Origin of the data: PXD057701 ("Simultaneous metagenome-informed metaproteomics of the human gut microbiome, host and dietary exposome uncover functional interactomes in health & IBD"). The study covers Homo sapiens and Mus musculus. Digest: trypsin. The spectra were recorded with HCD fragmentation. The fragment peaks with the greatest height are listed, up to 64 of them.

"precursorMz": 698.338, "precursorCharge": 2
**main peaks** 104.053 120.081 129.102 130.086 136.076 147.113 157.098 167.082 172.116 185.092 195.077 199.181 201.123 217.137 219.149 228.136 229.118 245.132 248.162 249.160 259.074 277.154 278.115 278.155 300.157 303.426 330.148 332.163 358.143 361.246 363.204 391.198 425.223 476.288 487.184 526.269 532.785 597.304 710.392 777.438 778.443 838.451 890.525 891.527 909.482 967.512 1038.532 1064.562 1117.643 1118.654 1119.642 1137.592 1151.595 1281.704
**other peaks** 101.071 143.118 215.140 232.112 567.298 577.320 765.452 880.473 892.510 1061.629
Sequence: [Gln->pyro-Glu]-QM[Oxidation]VEAQLATFMK
Posterior probability: 99%
Mods: cyclisation to pyroglutamate on the N-terminus and oxidation on M2 | Formula: C61H98N14O19S2 | Theoretical neutral mass: 1394.6574 Da | Matched intensity: 32% | Bonds covered: 10 of 11 | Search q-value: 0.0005 | Protein: Protein S100-A9 (S100a9, P31725) | Location: 40-51 | Protein's organism: Mus musculus | Precursor neutral mass: 1394.661 Da | Stretches of unproven order: Q1-M2
Fragment annotation: 147.113 y1, 278.155 y2, 425.223 y3, 526.269 y4, 597.304 y5, 710.392 y6, 838.451 y7, 909.482 y8, 1038.532 y9, 1137.592 y10, 259.074 b2, 358.143 b3, 487.184 b4, 129.102 y1-H2O, 130.086 y1-NH3, 195.077 b2-CH4SO, 330.148 a3, 300.157 VEA internal, 101.071 imm. Q, 104.053 imm. M, 120.081 imm. F
Probably co-isolated: IYGGILSLSEITK (2+, m/z 697.40): 248.162 y2, 277.154 b2, 361.246 y3, 391.198 b4, 577.320 y5, 777.438 y7, 890.525 y8, 1117.643 y11